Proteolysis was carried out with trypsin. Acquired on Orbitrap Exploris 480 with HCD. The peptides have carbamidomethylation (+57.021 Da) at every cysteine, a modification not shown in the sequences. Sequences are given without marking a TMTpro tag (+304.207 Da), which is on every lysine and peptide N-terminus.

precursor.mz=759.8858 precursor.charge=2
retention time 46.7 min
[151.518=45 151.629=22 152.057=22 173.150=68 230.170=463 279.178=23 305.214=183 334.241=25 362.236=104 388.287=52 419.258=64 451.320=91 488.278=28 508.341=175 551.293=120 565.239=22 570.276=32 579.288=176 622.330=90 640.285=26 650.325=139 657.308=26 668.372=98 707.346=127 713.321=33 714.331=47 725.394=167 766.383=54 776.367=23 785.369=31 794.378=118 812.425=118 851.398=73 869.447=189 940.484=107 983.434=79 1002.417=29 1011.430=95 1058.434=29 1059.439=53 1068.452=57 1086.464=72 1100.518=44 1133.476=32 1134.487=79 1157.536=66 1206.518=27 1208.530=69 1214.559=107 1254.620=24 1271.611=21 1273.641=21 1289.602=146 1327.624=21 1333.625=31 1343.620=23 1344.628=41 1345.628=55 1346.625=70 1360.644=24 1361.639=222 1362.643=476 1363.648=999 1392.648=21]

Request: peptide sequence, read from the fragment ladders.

Neutral precursor mass: 1517.757 Da, from m/z 759.8858 at charge 2+.

The y ions, taken from the C-terminus, build up from water plus a proton (19.018):
y1 451.320: +432.302 = K(+304.21)
y2 508.341: +57.021 = G
y3 668.372: +160.031 = C(+57.02)
y4 725.394: +57.022 = G
y5 812.425: +87.031 = S
y6 869.447: +57.022 = G
y7 940.484: +71.037 = A
y8 1100.518: +160.034 = C(+57.02)
y9 1157.536: +57.018 = G
Gap between the last y ion and the whole peptide (MH+): 361.23 = G with the terminal +304.21

Reading from the N-terminal end, the b series starts at a proton (1.007):
b1 362.236: +361.229 = G with the terminal +304.21
b2 419.258: +57.022 = G
b3 579.288: +160.030 = C(+57.02)
b4 650.325: +71.037 = A
b5 707.346: +57.021 = G
b6 794.378: +87.032 = S
b7 851.398: +57.020 = G
b8 1011.430: +160.032 = C(+57.02)
b9 1068.452: +57.022 = G
From the end of the b ladder to the whole peptide (MH+, less water): 432.30 = K(+304.21)

matched_peptide = GGCAGSGCGK; calculated_mass = 1517.758 Da.

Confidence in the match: 99%
Fragment annotation:
tag ion	305.214
a1	334.241
b1	362.236
b2	419.258
y1	451.320
y2	508.341
a3	551.293
b3	579.288
a4	622.330
b4	650.325
y3	668.372
b5	707.346
y4	725.394
a6	766.383
b6-H2O	776.367
b6	794.378
y5	812.425
b7	851.398
y6	869.447
y7	940.484
a8	983.434
b8	1011.430
b9	1068.452
y8	1100.518
y9	1157.536